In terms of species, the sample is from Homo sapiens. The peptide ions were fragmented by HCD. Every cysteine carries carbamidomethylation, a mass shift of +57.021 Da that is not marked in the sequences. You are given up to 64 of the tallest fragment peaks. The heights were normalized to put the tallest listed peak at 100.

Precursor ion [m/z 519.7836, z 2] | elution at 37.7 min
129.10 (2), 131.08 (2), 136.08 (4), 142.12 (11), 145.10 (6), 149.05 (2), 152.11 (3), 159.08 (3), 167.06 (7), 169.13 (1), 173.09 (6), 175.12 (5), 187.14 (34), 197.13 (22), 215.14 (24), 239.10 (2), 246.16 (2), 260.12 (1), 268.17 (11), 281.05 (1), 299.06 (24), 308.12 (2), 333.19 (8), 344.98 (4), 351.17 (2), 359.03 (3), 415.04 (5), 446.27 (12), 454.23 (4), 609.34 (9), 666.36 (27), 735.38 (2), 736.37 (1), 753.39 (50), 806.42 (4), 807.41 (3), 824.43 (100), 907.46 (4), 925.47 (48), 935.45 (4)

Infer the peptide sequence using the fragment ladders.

For the precursor at m/z 519.7836 in charge state 2+, the neutral mass is 1037.553 Da.

y-ion series, C-terminus onward, starting at 19.018 (water plus a proton):
y1 175.12: +156.10 = R
y2 246.16: +71.04 = A
y3 333.19: +87.03 = S
y4 446.27: +113.08 = L/I
y5 609.34: +163.07 = Y
y6 666.36: +57.02 = G
y7 753.39: +87.03 = S
y8 824.43: +71.04 = A
y9 925.47: +101.04 = T
Delta (MH+ - last y): 113.09 = L/I

The match is the peptide ITASGYLSAR. Its calculated mass is 1037.551 Da. Caveat: nothing in these steps tells L from I.

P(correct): 99%
Labelled peaks: 175.12 is y1, 246.16 is y2, 333.19 is y3, 446.27 is y4, 609.34 is y5, 666.36 is y6, 753.39 is y7, 824.43 is y8, 925.47 is y9, 215.14 is b2, 735.38 is y7-H2O, 736.37 is y7-NH3, 806.42 is y8-H2O, 907.46 is y9-H2O, 454.23 is y9-H2O++, 197.13 is b2-H2O, 268.17 is b3-H2O, 187.14 is a2, 131.08 is int AS-CO, 145.10 is int TA-CO, 159.08 is int AS, 173.09 is int TA, 260.12 is int TAS, 308.12 is int SGY, 136.08 is immonium Y